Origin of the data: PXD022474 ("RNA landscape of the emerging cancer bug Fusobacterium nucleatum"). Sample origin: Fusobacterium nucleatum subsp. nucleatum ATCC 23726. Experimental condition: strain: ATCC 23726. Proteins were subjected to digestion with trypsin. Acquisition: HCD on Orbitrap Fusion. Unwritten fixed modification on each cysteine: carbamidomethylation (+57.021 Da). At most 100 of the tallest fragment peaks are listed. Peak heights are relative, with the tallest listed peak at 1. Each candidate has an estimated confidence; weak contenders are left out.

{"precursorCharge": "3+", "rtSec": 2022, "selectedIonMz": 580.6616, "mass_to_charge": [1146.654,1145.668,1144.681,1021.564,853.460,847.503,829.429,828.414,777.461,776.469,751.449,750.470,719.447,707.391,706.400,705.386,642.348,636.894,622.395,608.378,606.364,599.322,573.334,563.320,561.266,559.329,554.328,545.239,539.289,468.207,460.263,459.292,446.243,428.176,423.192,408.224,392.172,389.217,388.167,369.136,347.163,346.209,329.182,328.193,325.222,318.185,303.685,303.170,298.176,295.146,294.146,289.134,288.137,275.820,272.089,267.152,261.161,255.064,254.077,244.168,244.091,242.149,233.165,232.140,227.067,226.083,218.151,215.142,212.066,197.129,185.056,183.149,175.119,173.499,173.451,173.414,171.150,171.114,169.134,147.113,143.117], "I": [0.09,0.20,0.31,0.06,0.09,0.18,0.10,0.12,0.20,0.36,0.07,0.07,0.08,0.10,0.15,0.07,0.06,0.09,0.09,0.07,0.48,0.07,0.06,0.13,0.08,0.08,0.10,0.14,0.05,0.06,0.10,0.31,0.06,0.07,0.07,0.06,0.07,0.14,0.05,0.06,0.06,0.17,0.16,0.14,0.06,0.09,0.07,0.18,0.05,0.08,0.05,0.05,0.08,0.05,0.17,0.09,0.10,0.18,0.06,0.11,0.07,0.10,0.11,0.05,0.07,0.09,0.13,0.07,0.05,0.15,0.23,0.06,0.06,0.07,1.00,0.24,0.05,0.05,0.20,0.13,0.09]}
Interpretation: [Acetyl]-DNPVKPSLAGLFIQAK
Chance of being right: 0.85
Modified residues: acetylation on the N-terminus
Calculated mass: 1738.9618 Da
Explained intensity: 37%
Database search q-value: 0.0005
Measured neutral mass: 1738.963 Da
Stretches of unproven order: D1-N2, P6-L8
Peak annotations: y5 (606.364); y7 (776.469); y4 (459.292); y11 (1144.681); y8 (847.503); b2-NH3 (255.064); b2 (272.089); y3 (346.209); y3-NH3 (329.182); internal-FIQ (389.217); y1 (147.113); y2 (218.151); internal-LAG (242.149); y12(2+) (636.894); internal-PVKPSL (622.395); internal-GLF (318.185); y6 (719.447); y5(2+) (303.685); a2 (244.091); internal-PVK (325.222); b4 (468.207); b2-H2O (254.077); b3 (369.136); internal-PSL (298.176)